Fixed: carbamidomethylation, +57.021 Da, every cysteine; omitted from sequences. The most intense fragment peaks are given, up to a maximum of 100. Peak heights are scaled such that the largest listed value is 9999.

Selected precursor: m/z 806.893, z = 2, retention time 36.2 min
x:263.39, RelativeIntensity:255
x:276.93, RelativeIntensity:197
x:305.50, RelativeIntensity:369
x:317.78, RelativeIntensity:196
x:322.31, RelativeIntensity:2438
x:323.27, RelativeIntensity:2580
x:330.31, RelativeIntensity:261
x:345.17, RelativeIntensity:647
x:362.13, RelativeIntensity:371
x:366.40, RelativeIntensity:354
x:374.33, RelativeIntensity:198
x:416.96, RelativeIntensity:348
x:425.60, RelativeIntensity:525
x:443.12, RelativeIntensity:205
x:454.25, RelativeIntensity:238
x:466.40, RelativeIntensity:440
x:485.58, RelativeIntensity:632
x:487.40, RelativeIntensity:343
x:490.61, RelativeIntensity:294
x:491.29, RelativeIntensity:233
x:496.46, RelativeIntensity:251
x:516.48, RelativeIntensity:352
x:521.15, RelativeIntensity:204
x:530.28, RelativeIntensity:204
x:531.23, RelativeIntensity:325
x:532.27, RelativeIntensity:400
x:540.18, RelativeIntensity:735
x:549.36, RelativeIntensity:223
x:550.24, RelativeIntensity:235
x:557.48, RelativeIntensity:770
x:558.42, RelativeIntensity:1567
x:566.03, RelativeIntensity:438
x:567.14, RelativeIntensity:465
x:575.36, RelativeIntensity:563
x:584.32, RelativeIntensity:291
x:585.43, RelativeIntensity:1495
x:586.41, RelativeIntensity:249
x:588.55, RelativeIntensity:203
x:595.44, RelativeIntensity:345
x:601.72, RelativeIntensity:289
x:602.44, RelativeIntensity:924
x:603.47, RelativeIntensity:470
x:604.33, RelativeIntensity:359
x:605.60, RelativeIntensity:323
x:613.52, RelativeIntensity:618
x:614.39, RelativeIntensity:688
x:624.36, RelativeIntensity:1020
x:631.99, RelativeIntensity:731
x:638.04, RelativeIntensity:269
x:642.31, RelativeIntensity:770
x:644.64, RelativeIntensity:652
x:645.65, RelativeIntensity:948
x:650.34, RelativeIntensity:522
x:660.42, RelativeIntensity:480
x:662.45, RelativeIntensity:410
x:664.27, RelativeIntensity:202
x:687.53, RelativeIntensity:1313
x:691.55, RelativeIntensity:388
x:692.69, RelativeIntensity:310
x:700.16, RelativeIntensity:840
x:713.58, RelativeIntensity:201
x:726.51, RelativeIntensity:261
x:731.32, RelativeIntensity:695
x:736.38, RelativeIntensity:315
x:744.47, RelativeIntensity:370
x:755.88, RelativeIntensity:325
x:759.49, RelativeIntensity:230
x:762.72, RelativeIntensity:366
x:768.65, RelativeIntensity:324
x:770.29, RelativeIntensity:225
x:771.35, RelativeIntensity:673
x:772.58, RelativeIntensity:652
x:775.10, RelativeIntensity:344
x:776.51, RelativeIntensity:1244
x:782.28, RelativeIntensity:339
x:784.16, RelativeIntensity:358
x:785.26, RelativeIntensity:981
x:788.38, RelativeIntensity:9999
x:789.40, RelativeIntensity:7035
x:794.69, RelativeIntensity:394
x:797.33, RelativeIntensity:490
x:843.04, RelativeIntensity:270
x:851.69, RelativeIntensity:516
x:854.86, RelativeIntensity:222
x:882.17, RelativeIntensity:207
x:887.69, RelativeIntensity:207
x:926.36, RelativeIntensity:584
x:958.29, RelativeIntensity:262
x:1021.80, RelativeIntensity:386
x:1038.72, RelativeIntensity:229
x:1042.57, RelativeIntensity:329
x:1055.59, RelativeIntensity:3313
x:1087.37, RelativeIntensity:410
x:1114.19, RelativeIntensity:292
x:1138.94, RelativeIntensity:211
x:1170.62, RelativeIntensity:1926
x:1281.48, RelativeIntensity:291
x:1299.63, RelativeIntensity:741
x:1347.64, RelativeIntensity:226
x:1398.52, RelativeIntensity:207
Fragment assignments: 530.28 a5; 558.42 y4 or b5; 687.53 y5; 700.16 y12++; 726.51 b7; 1055.59 y9; 1170.62 y10; 1299.63 y11; 1347.64 b12-H2O
Assignment: LTVEDPASIEYM[Oxidation]TK
How sure: 99%
Lower-ranked matches: none
Mods: oxidation on M12 | Molecular formula: C70H113N15O26S | Theoretical neutral mass: 1611.7702 Da | Intensity explained: 15% | Bond coverage: 6 of 13 | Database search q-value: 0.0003

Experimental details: Derived from Verticillium longisporum. The sample: strain: Vl43; material: culture supernatant (exoproteome); medium: simulated xylem medium; time: 4 days in test medium after 4 days pre-culture. The proteins were cleaved with trypsin. Setup: LTQ Orbitrap Velos, CID. Expect fragment mass errors of up to 0.5 m/z.